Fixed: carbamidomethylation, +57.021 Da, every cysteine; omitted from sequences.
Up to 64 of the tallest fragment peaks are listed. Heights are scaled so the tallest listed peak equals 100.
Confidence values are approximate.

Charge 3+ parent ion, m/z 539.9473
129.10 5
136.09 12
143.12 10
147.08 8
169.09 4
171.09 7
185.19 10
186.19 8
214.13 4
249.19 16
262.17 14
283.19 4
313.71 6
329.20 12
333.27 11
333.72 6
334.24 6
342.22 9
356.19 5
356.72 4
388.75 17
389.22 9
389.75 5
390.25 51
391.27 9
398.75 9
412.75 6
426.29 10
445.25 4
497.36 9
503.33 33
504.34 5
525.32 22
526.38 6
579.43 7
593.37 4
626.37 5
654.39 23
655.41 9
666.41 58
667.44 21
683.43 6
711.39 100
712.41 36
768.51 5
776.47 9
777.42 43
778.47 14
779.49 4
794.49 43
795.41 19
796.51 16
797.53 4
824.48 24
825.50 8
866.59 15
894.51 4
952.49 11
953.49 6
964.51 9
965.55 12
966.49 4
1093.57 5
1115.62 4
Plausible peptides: {"GRDPVEGIQYIGADK": 0.99}
Mods: none
Molecular formula: C70H112N20O24
Theoretical neutral mass: 1616.8158 Da
Intensity explained: 79%
Protein match: LPPG domain containing protein (Nmar_0626, A9A393)
Residues: 168-182
Species: Nitrosopumilus maritimus
Neutral mass: 1616.820 Da
Order not fixed by the main ion series: G1-R2
Peak annotations:
129.10 5 y1-H2O
136.09 12 Imm-Y
143.12 10 ?
147.08 8 y1
169.09 4 ?
171.09 7 ?
185.19 10 ?
186.19 8 ?
214.13 4 b2
249.19 16 ?
262.17 14 y2
283.19 4 ?
313.71 6 ?
329.20 12 b3
333.27 11 y3
333.72 6 y6^2+
334.24 6 ?
342.22 9 ?
356.19 5 b7^2+
356.72 4 ?
388.75 17 y7-H2O^2+
389.22 9 ?
389.75 5 ?
390.25 51 y4
391.27 9 y4 iso1
398.75 9 ?
412.75 6 b8^2+
426.29 10 b4
445.25 4 y8-H2O^2+
497.36 9 a5
503.33 33 y5
504.34 5 y5 iso1
525.32 22 b5
526.38 6 b5 iso1
579.43 7 ?
593.37 4 ?
626.37 5 a6
654.39 23 b6
655.41 9 b6 iso1
666.41 58 y6
667.44 21 y6 iso1
683.43 6 ?
711.39 100 b7
712.41 36 b7 iso1
768.51 5 ?
776.47 9 y7-H2O
777.42 43 y7-NH3
778.47 14 y7-NH3 iso1
779.49 4 ?
794.49 43 y7
795.41 19 y7 iso1
796.51 16 ?
797.53 4 ?
824.48 24 b8
825.50 8 b8 iso1
866.59 15 ?
894.51 4 ?
952.49 11 b9
953.49 6 b9 iso1
964.51 9 y9
965.55 12 ?
966.49 4 ?
1093.57 5 y10
1115.62 4 b10

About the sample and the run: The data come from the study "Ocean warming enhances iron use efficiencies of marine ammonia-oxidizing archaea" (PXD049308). The specimen is from Nitrosopumilus maritimus SCM1. Experimental condition: strain: SCM1; material: whole cells; medium: trace metal clean medium with 1 mM ammonia. enzyme=trypsin. Instrument of acquisition: Orbitrap Fusion. Expect fragment mass errors of up to 0.5 m/z.